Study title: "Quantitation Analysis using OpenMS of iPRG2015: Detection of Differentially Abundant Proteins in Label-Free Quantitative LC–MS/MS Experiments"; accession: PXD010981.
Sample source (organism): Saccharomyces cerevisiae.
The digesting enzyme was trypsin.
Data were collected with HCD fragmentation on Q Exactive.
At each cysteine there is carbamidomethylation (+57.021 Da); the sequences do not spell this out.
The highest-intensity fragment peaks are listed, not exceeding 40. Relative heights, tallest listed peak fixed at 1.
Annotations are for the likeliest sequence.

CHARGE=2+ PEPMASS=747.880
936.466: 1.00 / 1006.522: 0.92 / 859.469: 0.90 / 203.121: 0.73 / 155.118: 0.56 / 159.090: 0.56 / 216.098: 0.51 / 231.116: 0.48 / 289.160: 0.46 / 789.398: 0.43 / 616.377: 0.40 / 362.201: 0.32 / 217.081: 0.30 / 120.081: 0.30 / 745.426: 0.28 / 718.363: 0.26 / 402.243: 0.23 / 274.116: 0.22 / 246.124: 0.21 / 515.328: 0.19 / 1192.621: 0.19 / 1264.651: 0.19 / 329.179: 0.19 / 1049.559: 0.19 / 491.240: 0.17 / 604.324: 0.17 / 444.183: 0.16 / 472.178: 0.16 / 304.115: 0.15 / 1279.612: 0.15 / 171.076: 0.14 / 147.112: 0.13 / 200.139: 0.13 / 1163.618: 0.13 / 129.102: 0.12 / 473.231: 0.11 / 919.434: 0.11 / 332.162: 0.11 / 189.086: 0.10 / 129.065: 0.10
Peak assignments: 147.112: y1, 362.201: y3, 491.240: y4, 604.324: y5, 718.363: y6, 789.398: y7, 936.466: y8, 1049.559: y9, 1163.618: y10, 1264.651: y11, 231.116: b2, 332.162: b3, 129.102: y1-H2O, 473.231: y4-H2O, 919.434: y8-NH3, 203.121: a2, 329.179: TNI internal, 120.081: immonium F
Best match: VMTNIFANLENTK (99%)
Molecular formula: C65H107N17O21S | Calculated monoisotopic mass: 1493.7548 Da | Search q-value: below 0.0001 | Organism: Saccharomyces cerevisiae | Residues the ladder does not order: V1-M2, N11-T12